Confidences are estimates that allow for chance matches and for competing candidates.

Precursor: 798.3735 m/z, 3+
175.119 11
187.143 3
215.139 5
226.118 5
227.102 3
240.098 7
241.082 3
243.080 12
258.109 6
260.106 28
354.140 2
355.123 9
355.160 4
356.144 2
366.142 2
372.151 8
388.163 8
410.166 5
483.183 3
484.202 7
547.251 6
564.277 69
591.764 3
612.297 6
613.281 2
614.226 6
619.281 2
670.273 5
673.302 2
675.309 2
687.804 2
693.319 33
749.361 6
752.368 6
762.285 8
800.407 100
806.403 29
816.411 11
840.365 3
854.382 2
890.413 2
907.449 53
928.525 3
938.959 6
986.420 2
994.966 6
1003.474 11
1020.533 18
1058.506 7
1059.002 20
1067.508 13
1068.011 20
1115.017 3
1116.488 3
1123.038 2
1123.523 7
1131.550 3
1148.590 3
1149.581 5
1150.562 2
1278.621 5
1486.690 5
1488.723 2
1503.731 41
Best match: MQQENMKPQEQ(+0.98)LTLEPYER
How sure: 85%
Alternatives: MQQENMKPQ(+0.98)EQLTLEPYER - 10%
The site of the modification is ambiguous.
Theoretical neutral mass: 2392.1039 Da | Intensity explained: 71% | Backbone bonds with an ion: 13 of 18 | Observed mass: 2392.099 Da | Order not shown by the fragments: M1-Q2, N5-M6, P8-Q9, P16-E18
Fragment matches (first sequence):
175.119	y1
564.277	y4
693.319	y5
806.403	y6
907.449	y7
1020.533	y8
1149.581	y9
1278.621	y10
1503.731	y12
752.368	y12++
816.411	y13++
938.959	y15++
1003.474	y16++
1067.508	y17++
260.106	b2
388.163	b3
762.285	b6
547.251	y4-NH3
675.309	y5-H2O
994.966	y16-NH3++
1058.506	y17-H2O++
1059.002	y17-NH3++
243.080	b2-NH3
614.226	b5-NH3
187.143	int. LT-CO
215.139	int. LT
226.118	int. PQ
227.102	int. EP
240.098	int. QE-H2O
258.109	int. QE
354.140	int. QEN-H2O
355.160	int. PQE
372.151	int. QEN
484.202	int. PQEQ(+0.98)
1068.011	y17++ M+1

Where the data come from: The material is from Homo sapiens. Conditions of this sample: method: label-free. Enzyme used for proteolysis: trypsin. Which fragmentation method? HCD.